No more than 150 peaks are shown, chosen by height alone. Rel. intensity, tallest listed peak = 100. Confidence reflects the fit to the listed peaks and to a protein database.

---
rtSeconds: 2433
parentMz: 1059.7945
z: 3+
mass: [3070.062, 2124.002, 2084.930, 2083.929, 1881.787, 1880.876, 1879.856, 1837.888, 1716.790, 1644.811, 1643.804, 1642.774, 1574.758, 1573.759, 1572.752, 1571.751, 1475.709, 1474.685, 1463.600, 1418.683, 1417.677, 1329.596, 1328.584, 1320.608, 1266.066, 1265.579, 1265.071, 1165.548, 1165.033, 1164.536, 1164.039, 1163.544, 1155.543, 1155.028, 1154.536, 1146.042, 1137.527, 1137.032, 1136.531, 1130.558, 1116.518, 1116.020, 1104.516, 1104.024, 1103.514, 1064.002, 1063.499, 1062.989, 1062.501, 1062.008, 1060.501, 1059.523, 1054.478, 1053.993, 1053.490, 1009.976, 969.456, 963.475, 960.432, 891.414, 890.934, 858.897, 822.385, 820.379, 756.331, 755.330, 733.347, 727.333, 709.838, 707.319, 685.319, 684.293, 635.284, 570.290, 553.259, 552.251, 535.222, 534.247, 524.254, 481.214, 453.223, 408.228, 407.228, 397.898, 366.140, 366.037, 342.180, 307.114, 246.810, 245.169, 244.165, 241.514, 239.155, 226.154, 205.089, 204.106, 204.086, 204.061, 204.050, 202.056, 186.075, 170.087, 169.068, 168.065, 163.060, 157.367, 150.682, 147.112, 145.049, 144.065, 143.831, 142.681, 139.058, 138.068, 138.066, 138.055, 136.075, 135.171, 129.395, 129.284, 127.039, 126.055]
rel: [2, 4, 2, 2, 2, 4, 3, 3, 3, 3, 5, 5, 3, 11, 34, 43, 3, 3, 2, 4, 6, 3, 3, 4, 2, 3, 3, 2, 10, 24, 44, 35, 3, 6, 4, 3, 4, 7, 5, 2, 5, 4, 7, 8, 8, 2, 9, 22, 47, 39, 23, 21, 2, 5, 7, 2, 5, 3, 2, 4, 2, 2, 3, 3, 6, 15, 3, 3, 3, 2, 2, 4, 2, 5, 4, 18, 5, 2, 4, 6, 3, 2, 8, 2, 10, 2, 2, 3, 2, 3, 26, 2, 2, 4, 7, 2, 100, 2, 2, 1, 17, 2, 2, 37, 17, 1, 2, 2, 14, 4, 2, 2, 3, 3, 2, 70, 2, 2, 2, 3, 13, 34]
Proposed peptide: N[Glycan:HexNAc2Hex4]ATGHAPGPPFNAASYYYPK
ID confidence: good, 90%
Modified residues: an N-glycan of composition HexNAc2Hex4 on N1
Molecular formula: C139H201N27O58
Precursor mass error: +0.2 ppm
Measured neutral mass: 3176.362 Da
What each peak is:
147.112: y1+
244.165: y2+
407.228: y3+
570.290: y4+
733.347: y5+
820.379: y6+
891.414: y7+
1320.608: y11+
1417.677: y12+
1474.685: y13+
1571.751: y14+
1642.774: y15+
969.456: y18++
481.214: b5+
552.251: b6+
524.254: b11++
1716.790: b17+
858.897: b17++
1879.856: b18+
226.154: y2-H2O+
534.247: b6-H2O+
535.222: b6-NH3+
138.055: HexNAc fragment oxonium
144.065: HexNAc fragment oxonium
168.065: HexNAc-2H2O oxonium
186.075: HexNAc-H2O oxonium
204.086: HexNAc oxonium
366.140: HexHexNAc oxonium
1062.008: Y0++
1163.544: Y1++
1265.071: Y2++
342.180: int. PPF
136.075: imm(Y)
139.058: HexNAc fragment oxonium iso1
169.068: HexNAc-2H2O oxonium iso1
205.089: HexNAc oxonium iso1
245.169: y2+ iso1
408.228: y3+ iso1
553.259: b6+ iso1
1062.501: Y0++ iso1
1164.039: Y1++ iso1
1164.536: Y1++ iso2
1165.033: Y1++ iso3
1265.579: Y2++ iso1
1418.683: y12+ iso1
1572.752: y14+ iso1
1573.759: y14+ iso2
1574.758: y14+ iso3

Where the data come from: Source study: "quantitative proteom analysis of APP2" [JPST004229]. organism=Arabidopsis thaliana. Proteolysis: trypsin. Instrument: Orbitrap Exploris 480 (fragmentation by HCD).